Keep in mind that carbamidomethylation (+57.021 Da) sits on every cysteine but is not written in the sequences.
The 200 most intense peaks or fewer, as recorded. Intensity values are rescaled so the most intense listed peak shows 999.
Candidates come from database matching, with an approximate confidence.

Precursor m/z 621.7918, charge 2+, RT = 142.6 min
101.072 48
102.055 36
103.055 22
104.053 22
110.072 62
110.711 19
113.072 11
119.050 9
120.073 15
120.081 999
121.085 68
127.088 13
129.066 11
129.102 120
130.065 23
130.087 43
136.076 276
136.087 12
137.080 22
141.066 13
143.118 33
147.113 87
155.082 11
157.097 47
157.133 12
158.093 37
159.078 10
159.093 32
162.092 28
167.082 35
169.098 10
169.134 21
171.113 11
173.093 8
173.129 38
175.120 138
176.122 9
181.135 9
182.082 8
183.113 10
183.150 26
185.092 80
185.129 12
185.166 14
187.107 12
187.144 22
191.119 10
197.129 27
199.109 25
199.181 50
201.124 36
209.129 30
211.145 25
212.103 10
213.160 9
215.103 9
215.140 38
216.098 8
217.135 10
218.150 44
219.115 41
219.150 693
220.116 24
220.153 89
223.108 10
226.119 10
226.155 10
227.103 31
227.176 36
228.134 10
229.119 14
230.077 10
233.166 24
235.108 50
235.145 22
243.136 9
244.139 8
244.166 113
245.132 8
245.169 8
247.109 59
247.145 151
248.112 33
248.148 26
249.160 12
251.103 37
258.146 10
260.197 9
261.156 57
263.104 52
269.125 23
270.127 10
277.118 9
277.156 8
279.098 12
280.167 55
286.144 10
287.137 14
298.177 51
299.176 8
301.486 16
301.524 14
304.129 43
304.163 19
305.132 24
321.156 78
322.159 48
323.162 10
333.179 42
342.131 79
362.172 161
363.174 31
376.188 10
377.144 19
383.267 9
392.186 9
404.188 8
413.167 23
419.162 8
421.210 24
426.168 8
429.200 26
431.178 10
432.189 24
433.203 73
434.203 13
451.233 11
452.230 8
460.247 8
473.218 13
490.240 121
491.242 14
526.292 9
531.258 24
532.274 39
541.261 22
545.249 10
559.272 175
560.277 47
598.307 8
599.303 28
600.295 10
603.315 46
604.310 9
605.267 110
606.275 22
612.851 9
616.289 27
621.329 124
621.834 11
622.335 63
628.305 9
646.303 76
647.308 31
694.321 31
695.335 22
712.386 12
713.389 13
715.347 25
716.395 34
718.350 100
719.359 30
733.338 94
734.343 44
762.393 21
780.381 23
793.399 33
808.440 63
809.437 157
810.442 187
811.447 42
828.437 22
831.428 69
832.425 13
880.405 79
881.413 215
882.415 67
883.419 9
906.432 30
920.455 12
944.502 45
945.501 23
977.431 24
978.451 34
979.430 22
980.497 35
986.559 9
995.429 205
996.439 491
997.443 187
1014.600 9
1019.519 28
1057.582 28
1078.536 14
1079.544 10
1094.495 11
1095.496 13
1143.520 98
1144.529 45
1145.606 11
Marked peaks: imm. F 120.081, a(2) 219.150, y(7) 996.439, imm. Y 136.076, y(6) 881.413, y(7) isotope 997.443, b(3) 362.172, b(2) 247.145, y(1) 175.120, y(3) 490.240, y(4) 605.267, y(5) 718.350, y(8) 1143.520, a(2) isotope 220.153, imm. F isotope 121.085, y(6) isotope 882.415, int. FD 263.104, int. FD-CO 235.108, y(8) isotope 1144.529, int. DY-CO 251.103, y(1)-NH3 158.093, int. LD-CO 201.124, imm. E 102.055, imm. W 159.093, b(3) isotope 363.174, y(5) isotope 719.359, b(2) isotope 248.148, y(4) isotope 606.275, imm. Y isotope 137.080, y(7)-NH3 979.430, y(2) 304.163, y(3) isotope 491.242, y(2)-NH3 287.137, int. LD 229.119, y(3)-NH3 473.218, int. YL-CO 249.160, int. DY 279.098, y(1) isotope 176.122, y(6) 2nd isotope 883.419, int. FDY 426.168, int. YL 277.156
Proposed peptide: VFDYLDWER
Posterior probability: 99%
Alternative assignments: nothing close
PTMs: none
Matched intensity: 48%
Measured neutral mass: 1241.569 Da
Order taken from the database: none

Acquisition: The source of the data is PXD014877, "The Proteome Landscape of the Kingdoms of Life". Sample details: organism: Gallus gallus; fraction: high-pH fraction 7. Protease for the digest: trypsin. MS2 spectra: HCD, acquired on Q Exactive.